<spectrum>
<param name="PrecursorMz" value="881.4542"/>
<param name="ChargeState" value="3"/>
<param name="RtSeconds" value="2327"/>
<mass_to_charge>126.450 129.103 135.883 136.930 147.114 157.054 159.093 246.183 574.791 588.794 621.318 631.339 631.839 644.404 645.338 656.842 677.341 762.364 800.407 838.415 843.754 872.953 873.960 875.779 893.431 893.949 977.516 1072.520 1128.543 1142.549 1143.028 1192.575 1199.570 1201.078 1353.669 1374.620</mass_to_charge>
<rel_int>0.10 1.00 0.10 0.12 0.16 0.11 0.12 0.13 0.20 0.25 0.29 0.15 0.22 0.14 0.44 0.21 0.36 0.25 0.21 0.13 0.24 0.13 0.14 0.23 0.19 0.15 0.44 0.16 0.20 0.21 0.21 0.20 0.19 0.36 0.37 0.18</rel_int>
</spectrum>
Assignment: IKGTNPDLIWLPGYYNDDGLIVK and a potassium ion in place of a proton (+37.956 Da), position not fixed by the fragments
P(correct): 0.40
Measured neutral mass: 2641.341 Da
Peak labels:
129.10 y1-H2O
147.11 y1
159.09 imm W
246.18 y2
588.79 b10^2
644.40 y6
645.34 b11^2
677.34 y12^2
843.75 y22^3
875.78 precursor-NH3^3
1142.55 b20^2
1192.58 y21-NH3^2
1201.08 y21^2
1353.67 y12

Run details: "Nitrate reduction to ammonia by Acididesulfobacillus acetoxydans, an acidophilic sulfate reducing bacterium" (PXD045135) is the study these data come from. Derived from Acididesulfobacillus acetoxydans. Sample details: strain: DSM 29876; material: cells; medium: anoxic basal medium with glycerol and yeast extract; time: mid-exponential phase; treatment: sulfate as electron acceptor (20 mM sulfate). Enzyme used for proteolysis: trypsin. For these measurements the instrument was Orbitrap Exploris 480 and fragmentation was done by HCD.